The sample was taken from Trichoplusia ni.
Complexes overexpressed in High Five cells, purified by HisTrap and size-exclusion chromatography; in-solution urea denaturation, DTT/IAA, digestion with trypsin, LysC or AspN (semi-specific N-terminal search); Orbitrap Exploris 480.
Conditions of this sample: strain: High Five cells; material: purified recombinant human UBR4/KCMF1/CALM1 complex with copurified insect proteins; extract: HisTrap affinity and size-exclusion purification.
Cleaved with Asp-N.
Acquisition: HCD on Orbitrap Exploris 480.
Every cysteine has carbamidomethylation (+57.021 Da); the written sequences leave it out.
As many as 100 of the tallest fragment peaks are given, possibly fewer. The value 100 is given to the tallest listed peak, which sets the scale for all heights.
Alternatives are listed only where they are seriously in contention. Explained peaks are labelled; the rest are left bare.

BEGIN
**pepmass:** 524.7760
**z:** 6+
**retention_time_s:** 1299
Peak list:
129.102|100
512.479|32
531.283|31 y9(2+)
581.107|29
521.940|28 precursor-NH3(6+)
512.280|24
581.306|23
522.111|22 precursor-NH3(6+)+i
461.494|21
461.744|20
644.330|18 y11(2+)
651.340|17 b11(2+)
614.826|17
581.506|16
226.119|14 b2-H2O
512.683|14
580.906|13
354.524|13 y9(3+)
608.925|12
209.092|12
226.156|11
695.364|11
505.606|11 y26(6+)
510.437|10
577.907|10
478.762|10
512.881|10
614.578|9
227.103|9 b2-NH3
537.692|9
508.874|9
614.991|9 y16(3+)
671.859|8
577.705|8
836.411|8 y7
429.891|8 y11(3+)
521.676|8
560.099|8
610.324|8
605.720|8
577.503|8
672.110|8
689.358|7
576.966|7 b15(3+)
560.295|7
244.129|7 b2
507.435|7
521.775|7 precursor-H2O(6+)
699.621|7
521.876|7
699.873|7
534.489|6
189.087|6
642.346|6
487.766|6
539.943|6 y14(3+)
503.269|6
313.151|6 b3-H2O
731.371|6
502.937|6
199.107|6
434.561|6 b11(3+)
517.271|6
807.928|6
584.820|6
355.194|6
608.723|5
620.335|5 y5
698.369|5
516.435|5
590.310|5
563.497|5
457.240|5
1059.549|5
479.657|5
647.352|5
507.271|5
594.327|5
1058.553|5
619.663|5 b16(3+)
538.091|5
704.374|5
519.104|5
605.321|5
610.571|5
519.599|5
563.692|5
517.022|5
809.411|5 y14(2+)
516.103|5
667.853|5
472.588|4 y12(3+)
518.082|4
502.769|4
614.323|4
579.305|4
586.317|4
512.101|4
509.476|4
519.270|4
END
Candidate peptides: {"DKSETKVERVEPKSDKPEPKTDRTEKS": "90%"}
Chemical formula: C131H223N39O50; Calculated monoisotopic mass: 3142.6106 Da; Precursor error: +0.6 ppm; Share of listed intensity explained: 25%; Species: Trichoplusia ni; Precursor neutral mass: 3142.612 Da; Residues the ladder does not order: S3-E11, P12-K13, S14-D15, P17-E18, P19-K20, T21-D22, R23-S27